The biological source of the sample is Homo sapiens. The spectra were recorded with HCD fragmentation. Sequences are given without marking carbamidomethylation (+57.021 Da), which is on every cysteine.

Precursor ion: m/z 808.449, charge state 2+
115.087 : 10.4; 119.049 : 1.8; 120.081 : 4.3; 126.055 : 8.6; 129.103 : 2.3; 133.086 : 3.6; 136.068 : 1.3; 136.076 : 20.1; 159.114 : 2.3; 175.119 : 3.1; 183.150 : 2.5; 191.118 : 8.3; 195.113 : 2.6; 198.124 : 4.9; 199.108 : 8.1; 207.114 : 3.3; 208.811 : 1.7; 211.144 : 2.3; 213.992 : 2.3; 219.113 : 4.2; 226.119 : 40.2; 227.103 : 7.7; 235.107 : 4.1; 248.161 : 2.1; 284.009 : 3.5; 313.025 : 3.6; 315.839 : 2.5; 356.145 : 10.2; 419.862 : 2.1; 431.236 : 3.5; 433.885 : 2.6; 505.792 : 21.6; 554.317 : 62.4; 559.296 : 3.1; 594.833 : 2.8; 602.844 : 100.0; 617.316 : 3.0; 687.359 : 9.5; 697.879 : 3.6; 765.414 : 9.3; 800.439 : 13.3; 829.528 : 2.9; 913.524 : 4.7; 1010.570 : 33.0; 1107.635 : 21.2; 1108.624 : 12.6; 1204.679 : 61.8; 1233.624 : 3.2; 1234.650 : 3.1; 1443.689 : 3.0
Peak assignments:
| m/z | ion |
|---|---|
| 175.119 | y1 +R |
| 431.236 | y3 +QQ |
| 559.296 | y4 +Q |
| 687.359 | y5 +Q |
| 800.439 | y6 +L |
| 913.524 | y7 +L |
| 1010.570 | y8 +P |
| 505.792 | y8++ |
| 1107.635 | y9 +P |
| 554.317 | y9++ |
| 1204.679 | y10 +P |
| 602.844 | y10++ |
| 159.114 | a2 |
| 183.150 | int. PL-CO |
| 195.113 | int. PP |
| 198.124 | int. PQ-CO |
| 211.144 | int. PL |
| 226.119 | int. PQ |
Proposed peptide: SVPQPPPLLQQQQR
Estimated probability: 99%
Modified residues: none
Molecular formula: C71H118N22O21
Bond coverage: 9 of 13
Protein match: CUGBP Elav-like family member 5 (CELF5, Q8N6W0)